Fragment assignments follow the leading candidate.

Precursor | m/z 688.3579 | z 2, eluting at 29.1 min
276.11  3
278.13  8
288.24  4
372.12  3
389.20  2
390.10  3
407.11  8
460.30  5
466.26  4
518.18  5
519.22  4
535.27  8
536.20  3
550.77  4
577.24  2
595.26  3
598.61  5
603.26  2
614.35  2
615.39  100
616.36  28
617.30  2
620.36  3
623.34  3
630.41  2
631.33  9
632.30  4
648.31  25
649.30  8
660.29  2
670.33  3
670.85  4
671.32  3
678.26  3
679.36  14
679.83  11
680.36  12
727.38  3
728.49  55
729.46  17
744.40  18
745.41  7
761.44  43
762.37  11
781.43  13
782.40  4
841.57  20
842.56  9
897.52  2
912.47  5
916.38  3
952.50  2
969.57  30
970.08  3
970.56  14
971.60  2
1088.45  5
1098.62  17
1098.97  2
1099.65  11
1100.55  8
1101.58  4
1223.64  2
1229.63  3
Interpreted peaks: 615.39 = y5; 728.49 = y6; 761.44 = b6; 969.57 = y8; 616.36 = y5 13C; 648.31 = b5; 841.57 = y7; 744.40 = b6-NH3; 729.46 = y6 13C; 1098.62 = y9; 679.36 = prec-H2O++; 762.37 = b6 13C; 842.56 = y7 13C; 631.33 = b5-NH3; 407.11 = b3; 278.13 = b2; 535.27 = b4; 649.30 = b5 13C; 1100.55 = b9; 745.41 = b6-NH3 13C; 518.18 = b4-NH3; 1101.58 = b9 13C; 632.30 = b5-NH3 13C; 620.36 = a5; 536.20 = b4 13C; 1229.63 = b10; 276.11 = y2; 390.10 = b3-NH3; 630.41 = b5-H2O; 952.50 = y8-NH3
Peptide: YNEQIIPELEK, probability 99%
Modifications: none
Formula: C62H98N14O21
Precursor error: -1.3 ppm
Backbone bonds with an ion: 7 of 10
Source protein: Large ribosomal subunit protein uL5 (rplE, B7GNC8)
Residues: 18-28
Organism: Bifidobacterium longum
Stretches of unproven order: Y1-N2, P7-L9

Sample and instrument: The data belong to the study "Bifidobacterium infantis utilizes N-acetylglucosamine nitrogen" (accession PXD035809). The study's record names Bifidobacterium longum subsp. infantis and Bifidobacterium longum subsp. infantis ATCC 15697 = JCM 1222 = DSM 20088. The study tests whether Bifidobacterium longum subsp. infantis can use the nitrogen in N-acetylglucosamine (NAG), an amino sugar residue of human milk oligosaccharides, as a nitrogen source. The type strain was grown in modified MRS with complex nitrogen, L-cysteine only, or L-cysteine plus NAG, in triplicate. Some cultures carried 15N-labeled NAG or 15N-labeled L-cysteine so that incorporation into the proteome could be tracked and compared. The sample: strain: ATCC 15697 (UMA 272); material: cells; medium: modified MRS with L-cysteine 0.03% only; time: mid-exponential phase. Digestion was done with trypsin. Tandem mass spectra were obtained on Orbitrap Fusion. Fragment m/z values are accurate only to about 0.5.